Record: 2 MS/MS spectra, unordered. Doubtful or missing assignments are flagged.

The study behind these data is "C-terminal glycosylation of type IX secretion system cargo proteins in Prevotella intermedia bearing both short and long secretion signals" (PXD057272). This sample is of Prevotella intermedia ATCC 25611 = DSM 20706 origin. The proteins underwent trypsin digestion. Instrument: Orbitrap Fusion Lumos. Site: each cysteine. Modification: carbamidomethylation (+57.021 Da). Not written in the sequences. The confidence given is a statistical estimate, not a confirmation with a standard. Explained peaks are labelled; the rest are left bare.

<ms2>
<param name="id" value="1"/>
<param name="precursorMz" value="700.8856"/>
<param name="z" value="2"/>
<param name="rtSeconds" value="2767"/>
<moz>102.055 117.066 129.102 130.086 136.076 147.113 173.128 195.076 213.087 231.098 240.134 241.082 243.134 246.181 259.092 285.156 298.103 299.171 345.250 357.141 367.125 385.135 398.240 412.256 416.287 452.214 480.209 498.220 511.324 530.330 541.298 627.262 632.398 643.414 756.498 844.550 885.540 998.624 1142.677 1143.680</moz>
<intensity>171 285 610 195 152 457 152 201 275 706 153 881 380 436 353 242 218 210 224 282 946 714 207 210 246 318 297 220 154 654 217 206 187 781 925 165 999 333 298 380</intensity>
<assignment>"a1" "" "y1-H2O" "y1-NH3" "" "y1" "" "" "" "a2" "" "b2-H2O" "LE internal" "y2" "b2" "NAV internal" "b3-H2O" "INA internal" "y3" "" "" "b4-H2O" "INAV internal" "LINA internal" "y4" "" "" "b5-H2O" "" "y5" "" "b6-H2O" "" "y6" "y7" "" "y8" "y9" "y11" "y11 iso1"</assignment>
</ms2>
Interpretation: EEGSLELINAVVK
Probability: 75%
Other contenders: other (25%)

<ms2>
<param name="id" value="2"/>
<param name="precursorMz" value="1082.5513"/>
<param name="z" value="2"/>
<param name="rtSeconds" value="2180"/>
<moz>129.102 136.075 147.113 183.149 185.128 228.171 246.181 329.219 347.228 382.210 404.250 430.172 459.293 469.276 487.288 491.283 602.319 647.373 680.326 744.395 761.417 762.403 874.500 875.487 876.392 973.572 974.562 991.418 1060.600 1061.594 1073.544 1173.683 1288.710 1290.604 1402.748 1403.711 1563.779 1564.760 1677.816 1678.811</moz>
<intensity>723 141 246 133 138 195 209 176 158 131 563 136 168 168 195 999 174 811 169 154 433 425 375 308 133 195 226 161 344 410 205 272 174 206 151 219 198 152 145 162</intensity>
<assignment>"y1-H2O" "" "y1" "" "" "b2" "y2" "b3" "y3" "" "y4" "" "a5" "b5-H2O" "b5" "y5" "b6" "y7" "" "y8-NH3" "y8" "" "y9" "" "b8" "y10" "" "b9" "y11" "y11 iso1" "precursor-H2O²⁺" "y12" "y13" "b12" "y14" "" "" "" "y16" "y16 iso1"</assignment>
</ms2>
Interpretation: KVTSAN[Deamidated]CNDLSVINGVSGTVK
Probability: 60%
Other contenders: KVTSANCN[Deamidated]DLSVINGVSGTVK (40%)
These differ only in where the modification sits.